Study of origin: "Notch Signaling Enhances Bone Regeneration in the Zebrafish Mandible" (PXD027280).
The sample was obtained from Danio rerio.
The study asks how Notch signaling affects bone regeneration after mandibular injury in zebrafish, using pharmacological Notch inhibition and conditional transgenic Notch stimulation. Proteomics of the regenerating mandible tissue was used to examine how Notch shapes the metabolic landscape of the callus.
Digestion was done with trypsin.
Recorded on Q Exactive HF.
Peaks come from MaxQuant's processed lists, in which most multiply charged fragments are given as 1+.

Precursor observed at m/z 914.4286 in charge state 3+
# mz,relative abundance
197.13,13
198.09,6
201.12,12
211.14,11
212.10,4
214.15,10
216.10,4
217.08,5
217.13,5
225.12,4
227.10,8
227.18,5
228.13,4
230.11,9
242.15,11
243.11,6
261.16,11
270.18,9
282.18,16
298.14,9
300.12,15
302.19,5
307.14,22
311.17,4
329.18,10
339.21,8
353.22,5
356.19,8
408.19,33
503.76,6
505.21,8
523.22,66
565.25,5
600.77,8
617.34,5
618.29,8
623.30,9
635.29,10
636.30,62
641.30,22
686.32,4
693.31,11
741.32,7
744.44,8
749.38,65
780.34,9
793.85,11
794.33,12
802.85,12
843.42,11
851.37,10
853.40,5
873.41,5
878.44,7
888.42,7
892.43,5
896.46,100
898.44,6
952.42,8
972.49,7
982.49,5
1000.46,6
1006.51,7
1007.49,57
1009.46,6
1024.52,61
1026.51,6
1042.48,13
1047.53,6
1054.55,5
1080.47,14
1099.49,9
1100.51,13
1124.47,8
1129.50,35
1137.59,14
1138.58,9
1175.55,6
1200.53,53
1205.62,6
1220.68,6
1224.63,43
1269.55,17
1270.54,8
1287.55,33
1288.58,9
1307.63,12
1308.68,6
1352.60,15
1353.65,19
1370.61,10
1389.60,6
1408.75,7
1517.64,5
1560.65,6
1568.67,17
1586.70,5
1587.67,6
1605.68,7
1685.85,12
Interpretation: TGPFTHPDFEASTESLQFLLDTC[+57.0215]K
Match confidence: confident
Not ruled out: none
Monoisotopic mass: 2740.2690 Da; Precursor mass error: -1.9 ppm; Bond coverage: 16 of 23; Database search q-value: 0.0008; Source protein: NEDD8-activating enzyme E1 catalytic subunit (uba3, Q7ZVX6); Organism: Danio rerio; Measured neutral mass: 2740.264 Da
Labelled peaks: 307.14 y2, 408.19 y3, 523.22 y4, 636.30 y5, 749.38 y6, 896.46 y7, 1024.52 y8, 1137.59 y9, 1224.63 y10, 1353.65 y11, 641.30 b6, 853.40 b8, 1000.46 b9, 1129.50 b10, 565.25 b10++, 1200.53 b11, 600.77 b11++, 1287.55 b12, 1517.64 b14, 802.85 b15++, 505.21 y4-H2O, 618.29 y5-H2O, 878.44 y7-H2O, 1006.51 y8-H2O, 1007.49 y8-NH3, 503.76 y8-H2O++, 1042.48 y18-NH3++, 623.30 b6-H2O, 1269.55 b12-H2O, 635.29 b12-H2O++, 1370.61 b13-H2O, 1586.70 b15-H2O, 793.85 b15-H2O++, 228.13 a3, 201.12 SL internal, 214.15 LQ-CO internal, 217.08 ES internal, 227.18 LL internal, 242.15 LQ internal, 261.16 FL internal, 311.17 SLQ-H2O internal, 329.18 SLQ internal